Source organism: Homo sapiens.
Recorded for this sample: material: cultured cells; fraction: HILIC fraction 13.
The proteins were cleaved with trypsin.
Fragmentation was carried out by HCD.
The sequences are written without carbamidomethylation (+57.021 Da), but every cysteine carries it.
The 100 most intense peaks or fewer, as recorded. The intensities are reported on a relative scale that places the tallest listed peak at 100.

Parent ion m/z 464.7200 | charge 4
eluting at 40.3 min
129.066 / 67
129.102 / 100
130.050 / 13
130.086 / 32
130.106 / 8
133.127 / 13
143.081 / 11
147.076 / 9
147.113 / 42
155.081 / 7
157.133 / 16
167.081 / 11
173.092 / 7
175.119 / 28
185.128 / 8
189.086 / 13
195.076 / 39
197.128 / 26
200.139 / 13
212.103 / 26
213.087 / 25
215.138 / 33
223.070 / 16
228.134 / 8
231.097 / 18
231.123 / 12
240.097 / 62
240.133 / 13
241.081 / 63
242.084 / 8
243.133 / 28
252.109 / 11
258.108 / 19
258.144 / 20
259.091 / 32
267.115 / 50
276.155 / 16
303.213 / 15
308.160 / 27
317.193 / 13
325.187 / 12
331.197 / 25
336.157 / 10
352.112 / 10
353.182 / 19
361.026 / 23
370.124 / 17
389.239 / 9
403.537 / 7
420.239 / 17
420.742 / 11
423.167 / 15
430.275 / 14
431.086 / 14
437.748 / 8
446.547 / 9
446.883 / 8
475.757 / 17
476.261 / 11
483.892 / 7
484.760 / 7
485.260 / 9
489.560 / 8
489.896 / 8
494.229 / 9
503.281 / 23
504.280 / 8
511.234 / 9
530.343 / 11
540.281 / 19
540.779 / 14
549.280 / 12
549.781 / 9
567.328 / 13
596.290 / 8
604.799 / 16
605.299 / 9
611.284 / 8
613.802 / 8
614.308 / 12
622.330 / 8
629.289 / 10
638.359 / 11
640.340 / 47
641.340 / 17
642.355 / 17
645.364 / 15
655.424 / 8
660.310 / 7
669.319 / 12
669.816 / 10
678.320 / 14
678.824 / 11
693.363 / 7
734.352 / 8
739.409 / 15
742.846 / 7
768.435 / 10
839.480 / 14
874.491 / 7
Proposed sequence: EQLEEEEEAKHNLEK with an M+1 precursor
Confidence: 0.75
Alternatives: EQ(deam)LEEEEEAKHNLEK (prob. 0.15)
A deamidated peptide is hard to tell from a heavier isotope of the unmodified one.
Organism: Homo sapiens
Measured neutral mass: 1854.851 Da (M+1 peak)
Peak labels, assuming the first: 147.113 [y(1)+], 276.155 [y(2)+], 389.239 [y(3)+], 503.281 [y(4)+], 640.340 [y(5)+], 768.435 [y(6)+], 420.239 [y(7)++], 484.760 [y(8)++], 549.280 [y(9)++], 613.802 [y(10)++], 678.320 [y(11)++], 742.846 [y(12)++], 258.108 [b(2)+], 129.102 [y(1)-H2O+], 130.086 [y(1)-NH3+], 258.144 [y(2)-H2O+], 622.330 [y(5)-H2O+], 475.757 [y(8)-H2O++], 540.281 [y(9)-H2O++], 604.799 [y(10)-H2O++], 669.319 [y(11)-H2O++], 240.097 [b(2)-H2O+], 241.081 [b(2)-NH3+], 353.182 [b(3)-H2O+], 130.106 [y(1)-H2O+ iso1], 242.084 [b(2)-NH3+ iso1], 420.742 [y(7)++ iso1], 476.261 [y(8)-H2O++ iso1], 485.260 [y(8)++ iso1], 504.280 [y(4)+ iso1], 540.779 [y(9)-H2O++ iso1], 549.781 [y(9)++ iso1], 605.299 [y(10)-H2O++ iso1], 614.308 [y(10)++ iso1], 641.340 [y(5)+ iso1], 669.816 [y(11)-H2O++ iso1], 678.824 [y(11)++ iso1]